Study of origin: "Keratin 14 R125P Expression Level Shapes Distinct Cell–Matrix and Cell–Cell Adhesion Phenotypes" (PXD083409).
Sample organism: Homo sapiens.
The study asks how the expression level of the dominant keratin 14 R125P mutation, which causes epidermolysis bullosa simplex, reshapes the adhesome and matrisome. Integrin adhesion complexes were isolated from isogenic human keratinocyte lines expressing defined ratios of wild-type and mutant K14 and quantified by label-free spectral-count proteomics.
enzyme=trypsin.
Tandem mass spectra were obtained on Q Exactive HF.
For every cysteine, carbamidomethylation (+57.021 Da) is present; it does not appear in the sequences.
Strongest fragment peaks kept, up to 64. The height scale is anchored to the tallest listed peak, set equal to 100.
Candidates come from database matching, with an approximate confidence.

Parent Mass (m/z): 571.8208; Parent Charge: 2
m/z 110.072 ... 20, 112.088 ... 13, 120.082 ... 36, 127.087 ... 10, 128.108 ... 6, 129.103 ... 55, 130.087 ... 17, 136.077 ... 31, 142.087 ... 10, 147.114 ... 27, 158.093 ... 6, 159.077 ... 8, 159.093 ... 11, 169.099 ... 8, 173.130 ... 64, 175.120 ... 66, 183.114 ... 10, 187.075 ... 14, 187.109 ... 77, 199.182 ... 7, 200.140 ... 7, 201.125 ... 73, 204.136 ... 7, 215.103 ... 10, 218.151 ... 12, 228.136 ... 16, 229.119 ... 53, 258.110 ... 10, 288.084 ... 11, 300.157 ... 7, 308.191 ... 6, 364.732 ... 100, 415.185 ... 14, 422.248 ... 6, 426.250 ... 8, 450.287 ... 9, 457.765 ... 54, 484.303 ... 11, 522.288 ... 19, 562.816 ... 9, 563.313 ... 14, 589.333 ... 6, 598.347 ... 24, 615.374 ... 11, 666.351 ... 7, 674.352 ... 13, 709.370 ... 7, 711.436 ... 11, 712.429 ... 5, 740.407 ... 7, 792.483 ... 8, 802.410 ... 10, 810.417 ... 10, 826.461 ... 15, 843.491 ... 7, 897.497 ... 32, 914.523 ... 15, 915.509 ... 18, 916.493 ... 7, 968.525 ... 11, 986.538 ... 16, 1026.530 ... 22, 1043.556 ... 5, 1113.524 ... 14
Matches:
  VEADINGLRR [95%]
Modified residues: none
Chemical formula: C47H83N17O16
Mass error: +5.8 ppm
Explained intensity: 51%
Bond coverage: 6 of 9
Annotation:
| m/z | ion |
|---|---|
| 112.09 | R-NH3 immonium |
| 158.09 | y(1)-NH3 |
| 175.12 | y(1) |
| 200.14 | IN-CO internal |
| 201.13 | a(2) |
| 228.14 | IN internal |
| 229.12 | b(2) |
| 300.16 | b(3) |
| 308.19 | y(5)²⁺ |
| 364.73 | y(6)²⁺ |
| 415.19 | b(4) |
| 422.25 | y(7)²⁺ |
| 457.77 | y(8)²⁺ |
| 484.30 | y(4)-NH3 |
| 522.29 | y(9)²⁺ |
| 562.82 | prec-H2O²⁺ |
| 563.31 | prec-NH3²⁺ |
| 598.35 | y(5)-NH3 |
| 615.37 | y(5) |
| 711.44 | y(6)-NH3 |
| 826.46 | y(7)-NH3 |
| 843.49 | y(7) |
| 897.50 | y(8)-NH3 |
| 914.52 | y(8) |
| 968.53 | b(9) |
| 1026.53 | y(9)-NH3 |
| 1043.56 | y(9) |